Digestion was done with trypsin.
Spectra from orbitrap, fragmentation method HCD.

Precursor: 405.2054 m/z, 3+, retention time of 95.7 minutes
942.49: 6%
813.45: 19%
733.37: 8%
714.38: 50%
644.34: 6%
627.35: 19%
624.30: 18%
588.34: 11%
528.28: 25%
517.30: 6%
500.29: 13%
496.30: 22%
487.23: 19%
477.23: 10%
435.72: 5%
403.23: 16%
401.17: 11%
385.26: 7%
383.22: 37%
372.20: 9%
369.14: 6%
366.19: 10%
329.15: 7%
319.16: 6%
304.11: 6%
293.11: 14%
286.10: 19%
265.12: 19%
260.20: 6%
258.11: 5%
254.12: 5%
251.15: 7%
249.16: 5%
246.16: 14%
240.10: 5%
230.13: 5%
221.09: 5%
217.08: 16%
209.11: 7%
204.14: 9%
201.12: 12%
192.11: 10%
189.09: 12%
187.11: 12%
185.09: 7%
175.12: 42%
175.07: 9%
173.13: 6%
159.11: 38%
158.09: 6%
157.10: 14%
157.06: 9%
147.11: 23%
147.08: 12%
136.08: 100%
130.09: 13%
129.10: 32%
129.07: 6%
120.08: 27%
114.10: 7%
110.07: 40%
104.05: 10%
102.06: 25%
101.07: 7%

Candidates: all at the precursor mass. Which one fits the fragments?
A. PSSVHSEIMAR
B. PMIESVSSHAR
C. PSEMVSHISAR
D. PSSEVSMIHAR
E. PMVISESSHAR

The answer is D, PSSEVSMIHAR. b and y ions matched: 4 for A, 4 for B, 3 for C, 11 for D and 5 for E.

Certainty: confident
Identified fragments: imm E 102.06 | imm M 104.05 | imm H 110.07 | a2 157.10 | y1-NH3 158.09 | y1 175.12 | b2 185.09 | y3²⁺ 192.11 | y2 246.16 | b3-H2O 254.12 | y3-NH3 366.19 | y3 383.22 | b4 401.17 | y4 496.30 | y5 627.35 | y6 714.38 | y7 813.45 | y8 942.49